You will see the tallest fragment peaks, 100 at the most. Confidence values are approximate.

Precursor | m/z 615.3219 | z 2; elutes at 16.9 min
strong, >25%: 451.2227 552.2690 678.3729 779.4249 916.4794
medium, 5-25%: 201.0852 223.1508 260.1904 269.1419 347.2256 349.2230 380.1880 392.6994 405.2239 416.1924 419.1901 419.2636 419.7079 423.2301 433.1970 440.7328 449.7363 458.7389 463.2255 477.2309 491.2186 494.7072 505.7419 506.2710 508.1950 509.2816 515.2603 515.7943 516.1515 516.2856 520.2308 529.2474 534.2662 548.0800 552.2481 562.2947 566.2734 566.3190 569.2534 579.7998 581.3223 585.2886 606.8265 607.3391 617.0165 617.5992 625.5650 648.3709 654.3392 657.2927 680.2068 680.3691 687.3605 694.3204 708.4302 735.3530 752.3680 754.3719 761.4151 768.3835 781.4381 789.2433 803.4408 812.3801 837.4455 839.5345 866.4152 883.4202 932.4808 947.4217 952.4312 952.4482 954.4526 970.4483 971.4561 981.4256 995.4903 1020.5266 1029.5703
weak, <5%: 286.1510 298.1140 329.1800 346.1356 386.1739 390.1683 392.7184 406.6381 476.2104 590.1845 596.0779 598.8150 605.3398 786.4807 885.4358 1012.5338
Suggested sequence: AEIHTPYASLK
Probability: 0.99
Elemental formula: C56H88N14O17 | Calculated monoisotopic mass: 1228.6452 Da | Bonds covered: 9 of 10 | Precursor neutral mass: 1228.629 Da | Stretches of unproven order: L10-K11
Fragment assignments: y6 (678.3729) | y7 (779.4249) | b5 (552.2690) | b4 (451.2227) | y8 (916.4794) | a4 (423.2301) | y8++ (458.7389) | b5-H2O (534.2662) | b9 (970.4483) | y8-H2O++ (449.7363) | y10++ (579.7998) | b9-H2O (952.4482) | y9-H2O++ (506.2710) | y7-H2O (761.4151) | y2 (260.1904) | b7 (812.3801) | b8 (883.4202) | y3 (347.2256) | int(PYAS) (419.1901) | y9 (1029.5703) | y5 (581.3223) | int(EIH) (380.1880) | b2 (201.0852) | y9-NH3 (1012.5338)

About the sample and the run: Washed sperm were sonicated in lysis buffer, and protein was quantified by BCA and digested with trypsin. Peptides were separated on a 25 cm C18 column with a nanoElute UHPLC and analysed label-free on a timsTOF Pro in PASEF mode. Digestion: trypsin. These spectra were measured on timsTOF Pro.